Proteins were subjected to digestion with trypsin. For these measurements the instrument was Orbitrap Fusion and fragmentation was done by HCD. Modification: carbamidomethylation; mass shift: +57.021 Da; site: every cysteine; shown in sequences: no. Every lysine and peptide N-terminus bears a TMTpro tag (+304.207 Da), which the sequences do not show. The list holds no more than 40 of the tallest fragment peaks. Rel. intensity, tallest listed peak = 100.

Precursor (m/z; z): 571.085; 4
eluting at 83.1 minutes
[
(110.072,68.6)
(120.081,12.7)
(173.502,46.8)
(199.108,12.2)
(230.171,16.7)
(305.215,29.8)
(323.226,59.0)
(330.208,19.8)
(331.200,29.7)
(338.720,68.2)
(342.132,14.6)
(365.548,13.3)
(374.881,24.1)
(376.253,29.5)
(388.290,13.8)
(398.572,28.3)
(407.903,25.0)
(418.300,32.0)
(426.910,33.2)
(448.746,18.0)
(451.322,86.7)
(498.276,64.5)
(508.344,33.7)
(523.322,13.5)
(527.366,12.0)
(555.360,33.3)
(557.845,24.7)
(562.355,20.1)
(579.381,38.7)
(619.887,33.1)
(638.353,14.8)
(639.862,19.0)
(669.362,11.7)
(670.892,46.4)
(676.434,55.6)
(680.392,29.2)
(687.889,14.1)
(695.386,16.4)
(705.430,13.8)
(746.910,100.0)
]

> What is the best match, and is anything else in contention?
LHPEDFPEKEK
Confidence: 0.90

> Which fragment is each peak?
imm(H) = 110.072, imm(F) = 120.081, tag ion = 305.215, int(PED) = 342.132, b1 = 418.300, b5²⁺ = 448.746, y1 = 451.322, a2 = 527.366, b2 = 555.360, y2-H2O = 562.355, y5²⁺ = 619.887